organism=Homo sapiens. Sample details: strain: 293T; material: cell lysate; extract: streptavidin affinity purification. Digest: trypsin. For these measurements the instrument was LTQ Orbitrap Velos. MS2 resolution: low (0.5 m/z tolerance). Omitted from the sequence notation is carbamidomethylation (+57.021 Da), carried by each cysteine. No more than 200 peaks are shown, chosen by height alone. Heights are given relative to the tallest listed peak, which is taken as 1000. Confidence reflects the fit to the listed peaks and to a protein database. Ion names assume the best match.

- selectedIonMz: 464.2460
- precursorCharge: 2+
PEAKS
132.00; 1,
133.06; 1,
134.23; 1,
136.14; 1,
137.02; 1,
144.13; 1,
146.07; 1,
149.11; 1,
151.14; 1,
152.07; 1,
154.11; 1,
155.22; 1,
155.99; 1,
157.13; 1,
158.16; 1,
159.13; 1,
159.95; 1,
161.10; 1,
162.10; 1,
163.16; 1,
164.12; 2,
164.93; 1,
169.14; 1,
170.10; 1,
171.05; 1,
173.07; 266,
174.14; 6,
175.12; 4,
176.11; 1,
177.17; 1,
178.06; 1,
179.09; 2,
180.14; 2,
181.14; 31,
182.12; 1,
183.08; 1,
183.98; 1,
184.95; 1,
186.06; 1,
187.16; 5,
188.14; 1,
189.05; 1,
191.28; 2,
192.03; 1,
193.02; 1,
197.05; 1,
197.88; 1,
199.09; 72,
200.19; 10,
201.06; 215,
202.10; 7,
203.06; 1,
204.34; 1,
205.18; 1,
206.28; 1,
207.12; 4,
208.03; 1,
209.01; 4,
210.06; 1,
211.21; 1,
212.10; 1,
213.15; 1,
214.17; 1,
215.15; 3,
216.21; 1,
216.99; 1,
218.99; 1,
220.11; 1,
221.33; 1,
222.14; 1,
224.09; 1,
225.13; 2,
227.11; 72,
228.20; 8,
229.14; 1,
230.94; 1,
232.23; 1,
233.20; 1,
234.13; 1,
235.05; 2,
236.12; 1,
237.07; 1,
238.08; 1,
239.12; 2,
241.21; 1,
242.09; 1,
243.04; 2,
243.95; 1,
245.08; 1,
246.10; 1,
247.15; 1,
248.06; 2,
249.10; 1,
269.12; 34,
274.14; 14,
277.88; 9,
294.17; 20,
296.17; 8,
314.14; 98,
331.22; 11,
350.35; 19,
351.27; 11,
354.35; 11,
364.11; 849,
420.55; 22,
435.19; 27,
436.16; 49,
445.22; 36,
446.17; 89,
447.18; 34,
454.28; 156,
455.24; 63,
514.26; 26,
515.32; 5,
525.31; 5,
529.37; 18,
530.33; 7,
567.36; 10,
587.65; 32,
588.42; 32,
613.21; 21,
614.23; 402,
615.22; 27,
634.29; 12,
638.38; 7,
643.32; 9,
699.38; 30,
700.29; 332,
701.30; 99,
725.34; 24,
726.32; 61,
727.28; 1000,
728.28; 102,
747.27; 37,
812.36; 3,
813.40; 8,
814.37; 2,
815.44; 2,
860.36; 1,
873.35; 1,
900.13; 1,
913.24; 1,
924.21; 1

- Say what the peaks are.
  181.14	y1
454.28	y3
614.23	y4
727.28	y5
364.11	y5²⁺
201.06	b2
314.14	b3
747.27	b6
436.16	y3-H2O
173.07	a2
446.17	a4
615.22	y4 13C
728.28	y5 13C

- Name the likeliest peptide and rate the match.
  SILCCLR(+6)
Posterior probability: 0.99